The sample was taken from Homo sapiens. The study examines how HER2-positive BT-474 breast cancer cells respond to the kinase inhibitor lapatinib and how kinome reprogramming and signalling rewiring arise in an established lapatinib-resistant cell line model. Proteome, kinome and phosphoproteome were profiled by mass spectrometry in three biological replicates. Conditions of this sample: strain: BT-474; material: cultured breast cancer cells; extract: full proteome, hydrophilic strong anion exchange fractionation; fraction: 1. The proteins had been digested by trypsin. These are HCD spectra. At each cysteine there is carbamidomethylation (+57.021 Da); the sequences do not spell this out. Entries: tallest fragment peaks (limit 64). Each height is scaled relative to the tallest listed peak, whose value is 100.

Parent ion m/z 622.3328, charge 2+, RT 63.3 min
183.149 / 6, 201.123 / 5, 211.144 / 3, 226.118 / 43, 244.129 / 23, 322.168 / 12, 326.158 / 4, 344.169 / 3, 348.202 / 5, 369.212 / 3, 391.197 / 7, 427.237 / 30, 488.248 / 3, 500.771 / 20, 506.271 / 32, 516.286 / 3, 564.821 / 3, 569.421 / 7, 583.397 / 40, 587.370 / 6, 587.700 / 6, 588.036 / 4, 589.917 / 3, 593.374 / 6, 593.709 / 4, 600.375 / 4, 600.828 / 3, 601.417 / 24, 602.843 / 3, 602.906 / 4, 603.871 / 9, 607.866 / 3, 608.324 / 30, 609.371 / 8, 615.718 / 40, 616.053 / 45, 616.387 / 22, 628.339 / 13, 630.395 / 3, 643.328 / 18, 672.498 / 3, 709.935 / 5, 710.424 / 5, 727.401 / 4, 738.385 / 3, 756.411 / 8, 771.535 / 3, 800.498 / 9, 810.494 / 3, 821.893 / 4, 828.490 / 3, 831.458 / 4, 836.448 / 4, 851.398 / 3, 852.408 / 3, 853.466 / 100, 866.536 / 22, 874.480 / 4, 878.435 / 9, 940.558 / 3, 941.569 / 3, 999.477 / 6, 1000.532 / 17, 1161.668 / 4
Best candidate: (carb)-SIFPIHPSFR
Estimated probability: 0.99
Competing matches: none
Modifications: carbamylation on the N-terminus; Chemical formula: C59H86N16O14; Monoisotopic mass: 1242.6509 Da; Precursor mass error: +0.1 ppm; Backbone bonds with an ion: 5 of 9; Source protein: von Willebrand factor A domain-containing protein 8 (VWA8, A3KMH1); Taxon: Homo sapiens; Residues whose order the peaks leave open: S1-I2, P7-R10
Peak assignments: 853.466 is y7, 226.118 is b2-H2O, 506.271 is y4, 427.237 is y7^2, 244.129 is b2, 500.771 is y8^2, 643.328 is y5, 1000.532 is y8, 322.168 is y5^2, 756.411 is y6, 391.197 is b3, 183.149 is internal PI-CO, 348.202 is internal PIH, 211.144 is internal PI, 738.385 is b6, 488.248 is b4